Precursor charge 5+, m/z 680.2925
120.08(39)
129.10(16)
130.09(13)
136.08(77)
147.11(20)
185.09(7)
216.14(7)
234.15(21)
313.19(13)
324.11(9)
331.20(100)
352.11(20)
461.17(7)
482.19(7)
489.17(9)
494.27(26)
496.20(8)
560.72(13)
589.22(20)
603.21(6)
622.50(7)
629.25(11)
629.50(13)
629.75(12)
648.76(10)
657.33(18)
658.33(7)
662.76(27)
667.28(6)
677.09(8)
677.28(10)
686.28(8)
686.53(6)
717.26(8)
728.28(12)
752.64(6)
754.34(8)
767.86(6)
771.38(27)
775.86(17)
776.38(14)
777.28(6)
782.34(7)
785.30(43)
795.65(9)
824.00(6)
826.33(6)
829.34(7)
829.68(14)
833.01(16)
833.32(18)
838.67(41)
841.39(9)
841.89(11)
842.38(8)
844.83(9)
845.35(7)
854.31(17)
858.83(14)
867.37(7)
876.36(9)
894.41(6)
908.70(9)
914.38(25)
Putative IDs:
- C[Pyro-carbamidomethyl]AHHNNHHEGFMNFMHRDEEINYYPSK, fair, 70%
- another sequence or form, speculative, 30%
Peak assignments:
y1 147.11
y2 234.15
y3 331.20
y4 494.27
y5 657.33
y6 771.38
y12++ 775.86
y13++ 841.39
y21+++ 894.41
b3 352.11
b4 489.17
b5 603.21
b6 717.26
b7 854.31
b8++ 496.20
b9++ 560.72
b10++ 589.22
b11++ 662.76
b12++ 728.28
b13++ 785.30
b14++ 858.83
b18+++ 752.64
b19+++ 795.65
b20+++ 838.67
b21+++ 876.36
b22+++ 914.38
y1-H2O 129.10
y1-NH3 130.09
y2-H2O 216.14
y3-H2O 313.19
y6-NH3 754.34
a3 324.11
a4 461.17
a7 826.33
internal PS 185.09
imm(F) 120.08
imm(Y) 136.08
y13++ M+1 841.89

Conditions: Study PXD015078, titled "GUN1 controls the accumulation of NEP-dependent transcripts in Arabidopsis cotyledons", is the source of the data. The material is from Arabidopsis thaliana. Enzyme used for proteolysis: trypsin. Data were collected on Q Exactive.